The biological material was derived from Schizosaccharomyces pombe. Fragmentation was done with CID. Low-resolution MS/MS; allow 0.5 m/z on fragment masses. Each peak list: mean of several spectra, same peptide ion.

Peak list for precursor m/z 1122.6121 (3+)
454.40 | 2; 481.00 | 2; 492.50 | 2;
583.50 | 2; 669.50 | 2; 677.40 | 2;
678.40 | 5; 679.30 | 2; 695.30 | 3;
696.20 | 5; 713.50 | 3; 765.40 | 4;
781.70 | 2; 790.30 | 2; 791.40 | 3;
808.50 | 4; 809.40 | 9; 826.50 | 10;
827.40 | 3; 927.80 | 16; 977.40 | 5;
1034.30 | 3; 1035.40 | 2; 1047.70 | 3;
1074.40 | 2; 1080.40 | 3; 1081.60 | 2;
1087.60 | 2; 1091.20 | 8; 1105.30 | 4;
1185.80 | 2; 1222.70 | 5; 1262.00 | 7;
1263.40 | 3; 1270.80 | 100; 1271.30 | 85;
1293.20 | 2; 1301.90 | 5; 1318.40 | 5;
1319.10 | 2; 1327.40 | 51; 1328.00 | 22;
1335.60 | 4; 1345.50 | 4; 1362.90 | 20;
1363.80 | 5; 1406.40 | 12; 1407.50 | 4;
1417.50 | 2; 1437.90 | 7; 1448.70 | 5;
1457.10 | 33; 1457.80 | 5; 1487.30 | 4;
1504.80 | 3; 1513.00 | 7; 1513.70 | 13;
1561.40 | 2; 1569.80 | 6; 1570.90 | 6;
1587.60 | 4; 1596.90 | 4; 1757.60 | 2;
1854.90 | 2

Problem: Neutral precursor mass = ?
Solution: Using (m/z − 1.00728) × 3, the mass is 3364.814 Da.

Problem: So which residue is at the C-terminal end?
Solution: It is arginine (R).

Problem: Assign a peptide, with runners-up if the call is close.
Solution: NILITSALPYVNNVPHLGNIVGSTLSADVFAR
P(correct): 0.99

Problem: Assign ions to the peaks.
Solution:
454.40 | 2 [b4]; 481.00 | 2 [?]; 492.50 | 2 [y4];
583.50 | 2 [?]; 669.50 | 2 [?]; 677.40 | 2 [?];
678.40 | 5 [y6]; 679.30 | 2 [y6+i]; 695.30 | 3 [?];
696.20 | 5 [?]; 713.50 | 3 [b7]; 765.40 | 4 [y7];
781.70 | 2 [?]; 790.30 | 2 [?]; 791.40 | 3 [?];
808.50 | 4 [b8-H2O]; 809.40 | 9 [b8-NH3 or y23-H2O³⁺]; 826.50 | 10 [b8];
827.40 | 3 [b8+i]; 927.80 | 16 [y18²⁺]; 977.40 | 5 [y19²⁺];
1034.30 | 3 [y20²⁺]; 1035.40 | 2 [?]; 1047.70 | 3 [?];
1074.40 | 2 [?]; 1080.40 | 3 [?]; 1081.60 | 2 [?];
1087.60 | 2 [?]; 1091.20 | 8 [y21²⁺]; 1105.30 | 4 [?];
1185.80 | 2 [b11]; 1222.70 | 5 [y12]; 1262.00 | 7 [?];
1263.40 | 3 [?]; 1270.80 | 100 [y24²⁺]; 1271.30 | 85 [?];
1293.20 | 2 [?]; 1301.90 | 5 [?]; 1318.40 | 5 [?];
1319.10 | 2 [?]; 1327.40 | 51 [y25²⁺]; 1328.00 | 22 [?];
1335.60 | 4 [?]; 1345.50 | 4 [?]; 1362.90 | 20 [y26²⁺];
1363.80 | 5 [?]; 1406.40 | 12 [y27²⁺]; 1407.50 | 4 [?];
1417.50 | 2 [?]; 1437.90 | 7 [b28²⁺]; 1448.70 | 5 [?];
1457.10 | 33 [y28²⁺]; 1457.80 | 5 [?]; 1487.30 | 4 [b29²⁺];
1504.80 | 3 [?]; 1513.00 | 7 [b14]; 1513.70 | 13 [y29²⁺];
1561.40 | 2 [?]; 1569.80 | 6 [y30²⁺]; 1570.90 | 6 [?];
1587.60 | 4 [?]; 1596.90 | 4 [?]; 1757.60 | 2 [?];
1854.90 | 2 [?]